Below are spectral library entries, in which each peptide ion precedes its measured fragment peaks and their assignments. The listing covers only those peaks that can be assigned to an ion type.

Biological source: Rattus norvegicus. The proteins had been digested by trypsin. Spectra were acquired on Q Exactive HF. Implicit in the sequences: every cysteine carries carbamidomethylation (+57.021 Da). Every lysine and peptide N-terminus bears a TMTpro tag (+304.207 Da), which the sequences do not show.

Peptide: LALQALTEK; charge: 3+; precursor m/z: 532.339
<peaks>
157.133|49 [internal-AL-CO]
172.108|18 [internal-QA-CO]
185.128|31 [internal-AL]
187.144|26 [internal-LT-CO]
197.128|23 [internal-LT-H2O]
200.103|21 [internal-QA]
203.102|58 [internal-TE-CO]
213.087|15 [internal-TE-H2O]
215.139|28 [internal-LT]
231.097|34 [internal-TE]
242.150|61 [internal-LQ]
268.165|24 [internal-ALT-H2O]
286.176|20 [internal-ALT]
305.214|86 [cleaved tag]
313.187|24 [internal-ALQ]
341.208|12 [y3++]
390.303|67 [a1]
418.298|337 [b1]
451.320|452 [y1]
461.340|20 [a2]
489.335|1000 [b2]
562.352|105 [y2-H2O]
574.424|53 [a3]
580.362|375 [y2]
602.419|923 [b3]
663.399|40 [y3-H2O]
681.410|544 [y3]
702.483|50 [a4]
730.478|620 [b4]
773.520|37 [a5]
776.483|66 [y4-H2O]
784.488|31 [b5-NH3]
794.493|97 [y4]
801.515|526 [b5]
847.520|39 [y5-H2O]
865.530|64 [y5]
914.599|26 [b6]
1015.642|18 [b7]
</peaks>
Confidence: confident, 99%

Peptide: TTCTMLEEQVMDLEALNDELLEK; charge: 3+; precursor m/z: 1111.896
<peaks>
243.134|137 [internal-LE]
258.108|101 [internal-EQ]
259.093|177 [internal-EE]
305.215|175 [cleaved tag]
451.320|792 [y1]
693.447|421 [y3]
768.388|228 [b4]
806.532|206 [y4]
881.420|144 [b5-H2O]
899.429|890 [b5]
935.574|120 [y5]
1012.513|1000 [b6]
1050.602|137 [y6]
1141.555|892 [b7]
1164.645|336 [y7]
1270.599|563 [b8]
1277.729|191 [y8]
1348.770|160 [y9]
1398.656|413 [b9]
1497.727|771 [b10]
1743.792|105 [b12]
</peaks>
Confidence: confident, 99%

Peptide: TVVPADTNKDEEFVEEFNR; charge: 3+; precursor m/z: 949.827
<peaks>
120.081|21 [F immonium]
175.119|48 [y1]
305.214|48 [cleaved tag]
406.262|89 [b1]
436.230|42 [y3]
505.330|149 [b2]
565.273|55 [y4]
576.404|26 [a3]
604.399|259 [b3]
694.316|39 [y5]
772.489|18 [b5]
793.383|31 [y6]
887.515|83 [b6]
940.450|58 [y7]
1069.495|52 [y8]
1198.537|158 [y9]
1313.562|50 [y10]
1534.911|21 [b9]
1649.935|45 [b10]
1745.867|36 [y11]
1778.980|19 [b11]
1859.909|21 [y12]
1908.020|48 [b12]
1960.958|173 [y13]
2055.088|35 [b13]
2075.981|23 [y14]
2154.158|23 [b14]
2226.049|35 [y16-H2O]
2244.074|379 [y16]
2283.202|27 [b15]
2343.143|71 [y17]
2412.248|24 [b16]
2442.212|37 [y18]
2847.464|1000 [p]
</peaks>
Confidence: confident, 99%